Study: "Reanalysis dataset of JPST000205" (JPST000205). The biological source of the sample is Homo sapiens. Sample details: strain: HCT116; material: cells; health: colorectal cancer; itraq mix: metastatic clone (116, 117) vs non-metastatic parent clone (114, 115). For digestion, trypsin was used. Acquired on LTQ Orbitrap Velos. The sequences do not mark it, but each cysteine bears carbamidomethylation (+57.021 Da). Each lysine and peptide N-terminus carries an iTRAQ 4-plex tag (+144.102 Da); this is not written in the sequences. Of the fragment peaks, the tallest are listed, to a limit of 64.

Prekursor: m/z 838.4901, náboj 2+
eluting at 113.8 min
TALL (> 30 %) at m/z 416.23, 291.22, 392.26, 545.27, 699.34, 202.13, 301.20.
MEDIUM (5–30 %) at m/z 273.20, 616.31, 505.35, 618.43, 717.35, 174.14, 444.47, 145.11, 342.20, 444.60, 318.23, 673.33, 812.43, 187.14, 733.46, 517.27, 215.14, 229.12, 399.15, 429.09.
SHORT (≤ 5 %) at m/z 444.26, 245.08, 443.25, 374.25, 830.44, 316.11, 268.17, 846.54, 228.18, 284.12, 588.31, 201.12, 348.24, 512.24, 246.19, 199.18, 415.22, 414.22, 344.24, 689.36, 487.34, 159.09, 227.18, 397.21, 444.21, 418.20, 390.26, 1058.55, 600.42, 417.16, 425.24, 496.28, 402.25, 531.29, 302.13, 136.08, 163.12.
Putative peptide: GVDEATIIDILTK
Confidence: almost certain
Not ruled out: none close
Monoisotopic mass: 1674.9647 Da | Explained intensity: 86% | Bonds covered: 12 of 12 | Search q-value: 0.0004 | Protein match: Annexin A1 (ANXA1, P04083) | Protein positions: 59-71 | Protein's organism: Homo sapiens | Observed mass: 1674.966 Da | Residues the ladder does not order: none
Marked peaks: tag ion (145.11), a1 (174.14), internal-TI-CO (187.14), internal-II-CO (199.18), internal-ID-CO (201.12), b1 (202.13), internal-TI (215.14), internal-II (227.18), internal-ID (229.12), internal-DE (245.08), a2 (273.20), internal-EAT-H2O (284.12), y1 (291.22), b2 (301.20), internal-EAT (302.13), internal-DEA (316.11), internal-IID (342.20), y2-H2O (374.25), y2 (392.26), internal-EATI (415.22), b3 (416.23), internal-DEAT (417.16), internal-TIID (443.25), y3-H2O (487.34), y3 (505.35), a4 (517.27), b4 (545.27), a5 (588.31), y4-H2O (600.42), b5 (616.31), y4 (618.43), a6 (689.36), b6-H2O (699.34), b6 (717.35), y5 (733.46), b7-H2O (812.43), b7 (830.44), y6 (846.54), b9 (1058.55)